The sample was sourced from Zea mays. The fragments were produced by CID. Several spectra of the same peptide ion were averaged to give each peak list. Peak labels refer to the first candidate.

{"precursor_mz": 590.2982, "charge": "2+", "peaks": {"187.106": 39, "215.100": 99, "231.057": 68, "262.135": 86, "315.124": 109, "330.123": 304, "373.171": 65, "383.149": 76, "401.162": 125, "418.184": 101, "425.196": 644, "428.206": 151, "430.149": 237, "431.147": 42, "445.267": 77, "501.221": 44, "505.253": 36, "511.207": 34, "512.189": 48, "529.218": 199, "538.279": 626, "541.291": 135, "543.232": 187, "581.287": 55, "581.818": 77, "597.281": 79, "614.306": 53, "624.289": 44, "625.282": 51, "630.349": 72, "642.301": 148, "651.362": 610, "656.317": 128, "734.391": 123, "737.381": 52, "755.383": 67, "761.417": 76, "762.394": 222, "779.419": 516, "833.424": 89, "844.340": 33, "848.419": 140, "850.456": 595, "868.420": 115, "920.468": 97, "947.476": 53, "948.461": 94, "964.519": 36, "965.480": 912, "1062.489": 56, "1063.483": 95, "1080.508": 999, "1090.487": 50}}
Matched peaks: 262.135 (y2 +DK), 425.196 (y3 +Y), 538.279 (y4 +I), 651.362 (y5 +I), 779.419 (y6 +Q), 850.456 (y7 +A), 965.480 (y8 +D), 1080.508 (y9 +D), 215.100 (b2 +VD), 330.123 (b3 +D), 401.162 (b4 +A), 529.218 (b5 +Q), 642.301 (b6 +I), 755.383 (b7 +I), 762.394 (y6-NH3), 833.424 (y7-NH3), 947.476 (y8-H2O), 948.461 (y8-NH3), 1062.489 (y9-H2O), 1063.483 (y9-NH3), 383.149 (b4-H2O), 511.207 (b5-H2O), 512.189 (b5-NH3), 624.289 (b6-H2O), 187.106 (a2), 373.171 (a4), 501.221 (a5), 614.306 (a6), 581.287 (precursor-H2O++), 231.057 (internal-DD), 315.124 (internal-DAQ), 428.206 (internal-DAQI), 430.149 (internal-DDAQ), 505.253 (internal-IIYD), 431.147 (internal-DDAQ iso1)
First choice: VDDAQIIYDK
Chance of being right: 99%
Bond coverage: 8 of 9
Order not shown by the fragments: D9-K10